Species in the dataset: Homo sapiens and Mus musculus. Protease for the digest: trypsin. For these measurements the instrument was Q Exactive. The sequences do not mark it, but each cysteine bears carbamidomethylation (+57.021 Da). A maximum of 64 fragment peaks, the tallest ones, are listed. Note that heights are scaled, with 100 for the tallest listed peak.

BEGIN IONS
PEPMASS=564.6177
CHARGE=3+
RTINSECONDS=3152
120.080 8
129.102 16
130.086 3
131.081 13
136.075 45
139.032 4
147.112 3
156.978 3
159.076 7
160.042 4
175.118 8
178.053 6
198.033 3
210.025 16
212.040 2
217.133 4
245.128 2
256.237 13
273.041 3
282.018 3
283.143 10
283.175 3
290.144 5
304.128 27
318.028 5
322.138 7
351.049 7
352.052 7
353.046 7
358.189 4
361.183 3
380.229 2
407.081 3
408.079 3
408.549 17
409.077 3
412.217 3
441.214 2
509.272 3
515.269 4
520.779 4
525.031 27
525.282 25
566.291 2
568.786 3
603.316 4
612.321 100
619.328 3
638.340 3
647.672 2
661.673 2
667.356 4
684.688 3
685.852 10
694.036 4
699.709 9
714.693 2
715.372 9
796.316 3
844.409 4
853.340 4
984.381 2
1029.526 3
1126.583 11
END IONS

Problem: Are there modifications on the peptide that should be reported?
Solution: No reportable modification.

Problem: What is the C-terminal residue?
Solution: Arginine, i.e. R.

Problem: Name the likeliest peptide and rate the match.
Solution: GTYFPPGKEPKEGER
Reliability: 0.99

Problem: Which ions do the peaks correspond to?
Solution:
120.080: immonium F
131.081: a2
136.075: immonium Y
159.076: b2
175.118: y1
217.133: FP-CO internal
245.128: FP internal
283.175: PGK internal
304.128: b3-H2O
322.138: b3
358.189: y6²⁺
361.183: y3
380.229: PPGK internal
412.217: PGKE internal
509.272: PPGKE internal
515.269: y9²⁺
603.316: y11-H2O²⁺
612.321: y11²⁺
685.852: y12²⁺
715.372: y6
844.409: y7
1029.526: y9
1126.583: y10

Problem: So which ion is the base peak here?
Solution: m/z: 612.321 | Ion: y11²⁺ | Description: the last 11 residues (PPGKEPKEGER), charge 2+

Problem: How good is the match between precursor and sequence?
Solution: The error is -0.1 ppm, given a calculated m/z of 564.6178.